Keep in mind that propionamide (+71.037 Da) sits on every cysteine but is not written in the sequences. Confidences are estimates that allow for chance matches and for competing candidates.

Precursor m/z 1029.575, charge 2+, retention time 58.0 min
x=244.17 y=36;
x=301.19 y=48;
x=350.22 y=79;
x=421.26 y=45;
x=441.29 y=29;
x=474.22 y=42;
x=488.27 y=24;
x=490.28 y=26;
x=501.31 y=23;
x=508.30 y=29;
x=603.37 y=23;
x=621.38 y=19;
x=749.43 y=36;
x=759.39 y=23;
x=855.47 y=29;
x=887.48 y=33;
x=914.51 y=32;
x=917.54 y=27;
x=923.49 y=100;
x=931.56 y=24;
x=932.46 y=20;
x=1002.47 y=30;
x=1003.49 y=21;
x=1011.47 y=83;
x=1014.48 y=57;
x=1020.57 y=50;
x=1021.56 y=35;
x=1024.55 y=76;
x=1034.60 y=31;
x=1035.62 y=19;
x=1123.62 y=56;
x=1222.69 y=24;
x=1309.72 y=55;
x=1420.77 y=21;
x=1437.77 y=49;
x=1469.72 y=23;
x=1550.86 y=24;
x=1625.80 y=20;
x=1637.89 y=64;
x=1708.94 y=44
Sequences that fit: {"VLHASLQSVVHKEESLGPK": 0.99}
Formula: C91H152N26O28
Theoretical neutral mass: 2057.1269 Da
Intensity explained: 70%
Backbone bonds with an ion: 14 of 18
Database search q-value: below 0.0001
Protein's organism: Homo sapiens
Assignments: [(244.17, "y2"), (301.19, "y3"), (350.22, "b3"), (421.26, "b4"), (474.22, "internal-KEES"), (490.28, "b5-H2O"), (501.31, "y5"), (508.30, "b5"), (603.37, "b6-H2O"), (621.38, "b6"), (749.43, "b7"), (759.39, "y7"), (887.48, "y8"), (914.51, "y17-H2O²⁺"), (923.49, "y17²⁺"), (1020.57, "p-H2O²⁺"), (1024.55, "y9"), (1034.60, "b10"), (1123.62, "y10"), (1222.69, "y11"), (1309.72, "y12"), (1437.77, "y13"), (1550.86, "y14"), (1637.89, "y15"), (1708.94, "y16")]

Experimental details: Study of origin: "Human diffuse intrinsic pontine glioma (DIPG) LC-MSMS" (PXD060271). organism=Homo sapiens. The enzyme used for digestion was trypsin. Mass spectrometer Q Exactive HF, fragmentation HCD.